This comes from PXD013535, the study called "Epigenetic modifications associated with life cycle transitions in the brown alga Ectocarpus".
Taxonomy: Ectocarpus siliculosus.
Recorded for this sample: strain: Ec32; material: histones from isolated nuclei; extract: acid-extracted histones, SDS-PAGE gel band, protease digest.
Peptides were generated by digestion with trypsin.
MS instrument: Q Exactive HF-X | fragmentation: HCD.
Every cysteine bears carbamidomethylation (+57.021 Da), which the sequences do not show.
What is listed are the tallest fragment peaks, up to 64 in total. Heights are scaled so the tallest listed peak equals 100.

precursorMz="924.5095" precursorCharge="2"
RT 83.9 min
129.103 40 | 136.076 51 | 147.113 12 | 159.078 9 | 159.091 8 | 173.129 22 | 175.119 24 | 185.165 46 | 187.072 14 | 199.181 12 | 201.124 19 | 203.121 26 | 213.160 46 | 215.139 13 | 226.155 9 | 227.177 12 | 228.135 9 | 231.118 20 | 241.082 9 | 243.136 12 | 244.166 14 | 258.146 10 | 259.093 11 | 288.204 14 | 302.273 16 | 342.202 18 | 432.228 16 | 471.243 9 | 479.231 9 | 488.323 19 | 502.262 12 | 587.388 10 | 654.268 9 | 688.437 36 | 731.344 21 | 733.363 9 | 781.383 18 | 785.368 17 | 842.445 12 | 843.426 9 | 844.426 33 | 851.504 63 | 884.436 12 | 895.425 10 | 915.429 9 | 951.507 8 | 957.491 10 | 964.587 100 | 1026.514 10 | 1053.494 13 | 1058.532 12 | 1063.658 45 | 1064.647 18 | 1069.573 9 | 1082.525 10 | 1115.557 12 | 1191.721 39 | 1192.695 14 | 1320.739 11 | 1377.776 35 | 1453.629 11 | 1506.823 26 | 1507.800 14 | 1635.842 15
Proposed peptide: VLEEGEQVLYTVTVLR (0.99)
Modified residues: none; Mass error: +0.2 ppm; Cleavages seen: 13 of 15; From protein: V-type proton ATPase subunit C (Esi_0048_0106, D7G2Q6); Location: 256-271; Protein's organism: Ectocarpus siliculosus; Order not shown by the fragments: V1-L2, T13-V14
Peak identities: y1 175.119; y2 288.204; y4 488.323; y5 587.388; y6 688.437; y7 851.504; y8 964.587; y9 1063.658; y10 1191.721; y11 1320.739; y12 1377.776; y13 1506.823; y14 1635.842; b2 213.160; b3 342.202; b4 471.243; b7 785.368; b8 884.436; a2 185.165; int. EG-CO 159.078; int. TV-CO 173.129; int. EG 187.072; int. TV 201.124; int. LE-CO 215.139; int. QV 228.135; int. EE-H2O 241.082; int. LE 243.136; int. EE 259.093; Y immonium 136.076